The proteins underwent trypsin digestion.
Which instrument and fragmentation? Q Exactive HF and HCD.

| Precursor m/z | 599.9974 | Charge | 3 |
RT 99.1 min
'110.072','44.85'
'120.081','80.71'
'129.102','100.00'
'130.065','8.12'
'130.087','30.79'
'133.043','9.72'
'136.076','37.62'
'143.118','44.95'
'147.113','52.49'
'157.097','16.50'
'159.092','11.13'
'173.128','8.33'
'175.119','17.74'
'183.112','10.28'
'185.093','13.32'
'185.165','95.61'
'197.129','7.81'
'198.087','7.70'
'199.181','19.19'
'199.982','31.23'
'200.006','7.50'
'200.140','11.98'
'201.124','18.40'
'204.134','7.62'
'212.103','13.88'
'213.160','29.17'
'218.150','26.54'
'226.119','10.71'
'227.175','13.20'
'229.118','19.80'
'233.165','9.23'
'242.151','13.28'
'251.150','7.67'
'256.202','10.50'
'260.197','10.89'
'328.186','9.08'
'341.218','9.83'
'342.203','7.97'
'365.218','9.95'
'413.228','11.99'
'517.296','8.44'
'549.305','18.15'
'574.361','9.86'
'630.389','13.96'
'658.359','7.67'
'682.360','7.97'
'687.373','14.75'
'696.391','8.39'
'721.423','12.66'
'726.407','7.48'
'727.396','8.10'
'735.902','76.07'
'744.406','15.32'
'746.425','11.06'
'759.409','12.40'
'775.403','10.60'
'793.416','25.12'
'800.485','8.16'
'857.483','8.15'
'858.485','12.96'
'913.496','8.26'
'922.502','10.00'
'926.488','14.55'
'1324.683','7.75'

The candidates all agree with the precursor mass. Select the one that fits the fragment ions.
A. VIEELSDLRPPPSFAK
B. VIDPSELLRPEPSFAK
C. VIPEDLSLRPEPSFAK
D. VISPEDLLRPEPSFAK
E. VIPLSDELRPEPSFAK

Which one? B, VIDPSELLRPEPSFAK. b and y ions with a match: 8 for A, 11 for B, 8 for C, 8 for D and 8 for E.

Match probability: 99%
Interpreted peaks: 120.08 [Imm-F], 129.10 [y1-H2O+], 130.09 [y1-NH3+], 147.11 [y1+], 157.10 [PS-CO internal], 183.11 [y3++], 185.09 [PS internal], 185.17 [a2+], 199.18 [LL-CO internal], 200.14 [y2-H2O+], 201.12 [y2-NH3+], 213.16 [b2+], 218.15 [y2+], 227.18 [LL internal], 229.12 [ID internal], 328.19 [b3+], 365.22 [y3+], 549.31 [y5+], 687.37 [y12++], 735.90 [y13++], 775.40 [y7+], 793.42 [y14++], 913.50 [y8-H2O+]